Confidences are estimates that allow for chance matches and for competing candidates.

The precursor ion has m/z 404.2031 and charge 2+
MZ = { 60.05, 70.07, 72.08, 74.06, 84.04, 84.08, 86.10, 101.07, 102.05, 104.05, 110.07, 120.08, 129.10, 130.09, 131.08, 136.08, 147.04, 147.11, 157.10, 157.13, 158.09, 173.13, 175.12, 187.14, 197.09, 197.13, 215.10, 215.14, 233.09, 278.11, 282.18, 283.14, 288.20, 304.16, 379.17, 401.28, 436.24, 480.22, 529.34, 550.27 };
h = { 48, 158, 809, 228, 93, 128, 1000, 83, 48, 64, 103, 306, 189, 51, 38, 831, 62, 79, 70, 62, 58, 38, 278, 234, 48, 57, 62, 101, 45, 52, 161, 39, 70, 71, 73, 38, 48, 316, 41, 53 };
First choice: (+42.01)-ATITCTR
Certainty: 98%
Modified residues: acetylation on the N-terminus
Formula: C32H58N10O12S
Error: -4.9 ppm
Share of listed intensity explained: 33%
Bonds covered: 4 of 6
Measured neutral mass: 806.392 Da
Order not fixed by the main ion series: A1-T2, C5-T6
Peaks accounted for: 74.06 is imm. T; 86.10 is imm. L/I; 158.09 is y1-17; 175.12 is y1; 197.09 is b2-18; 215.10 is b2; 379.17 is y3; 480.22 is y4

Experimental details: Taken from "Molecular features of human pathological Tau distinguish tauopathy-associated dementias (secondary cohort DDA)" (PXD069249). The sample material stems from Homo sapiens. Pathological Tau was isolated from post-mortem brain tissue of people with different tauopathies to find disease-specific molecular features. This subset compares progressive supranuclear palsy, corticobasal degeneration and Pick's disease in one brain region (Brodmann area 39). Sample conditions: material: brain tissue, Brodmann area 39; extract: sarkosyl-insoluble fraction; clinical group: progressive supranuclear palsy. Digested with trypsin. Fragmentation by HCD; spectra measured on Q Exactive HF.